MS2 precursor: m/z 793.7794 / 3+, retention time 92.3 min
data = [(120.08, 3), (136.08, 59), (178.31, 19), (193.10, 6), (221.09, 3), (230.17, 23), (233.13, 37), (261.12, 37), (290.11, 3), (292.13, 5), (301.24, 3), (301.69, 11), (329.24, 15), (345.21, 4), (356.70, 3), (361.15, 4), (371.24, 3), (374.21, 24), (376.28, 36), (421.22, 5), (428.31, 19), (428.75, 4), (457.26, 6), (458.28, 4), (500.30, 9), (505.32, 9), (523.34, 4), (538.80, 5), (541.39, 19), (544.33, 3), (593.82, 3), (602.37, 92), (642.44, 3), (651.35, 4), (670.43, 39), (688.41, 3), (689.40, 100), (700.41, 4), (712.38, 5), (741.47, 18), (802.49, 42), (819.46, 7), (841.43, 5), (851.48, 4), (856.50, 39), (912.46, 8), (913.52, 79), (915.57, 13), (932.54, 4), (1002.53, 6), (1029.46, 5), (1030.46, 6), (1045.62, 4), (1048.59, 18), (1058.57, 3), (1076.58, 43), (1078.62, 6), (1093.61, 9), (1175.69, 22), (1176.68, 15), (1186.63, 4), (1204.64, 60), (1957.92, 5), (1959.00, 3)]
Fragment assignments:
ion	m/z
y4	689.40
y3	602.37
b7	913.52
b9	1204.64
immonium Y	136.08
b8	1076.58
y5	802.49
b4	670.43
b6	856.50
int. PY-CO	233.13
int. PY	261.12
y1	376.28
int. PYL	374.21
tag ion	230.17
y8	1175.69
b3	541.39
b2	428.31
b5	741.47
a8	1048.59
b1	329.24
y6	915.57
y3++	301.69
y2	505.32
int. GY-CO	193.10
int. YQ	292.13
y4++	345.21
y15+++	651.35
b9-H2O	1186.63
a4	642.44
a1	301.24
b8-H2O	1058.57
int. GY	221.09
Peptide: (+229.16)-VVLEADGYQPYLISPEK(+229.16) - 99%
Modifications: a TMT 6/10/11-plex tag on the N-terminus and a TMT 6/10/11-plex tag on K17
Calculated mass: 2378.3139 Da
Error: +1.0 ppm
Bonds covered: 15 of 16
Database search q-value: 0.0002
Residues whose order the peaks leave open: P10-Y11

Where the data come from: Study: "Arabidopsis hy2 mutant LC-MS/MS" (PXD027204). organism=Arabidopsis thaliana. Experimental condition: strain: Col-4; material: seedlings; genotype: wild type; medium: half-strength Murashige and Skoog, 1% sucrose, agar; fraction: 5. For digestion, trypsin was used. Instrument and fragmentation method: Orbitrap Fusion Lumos, HCD.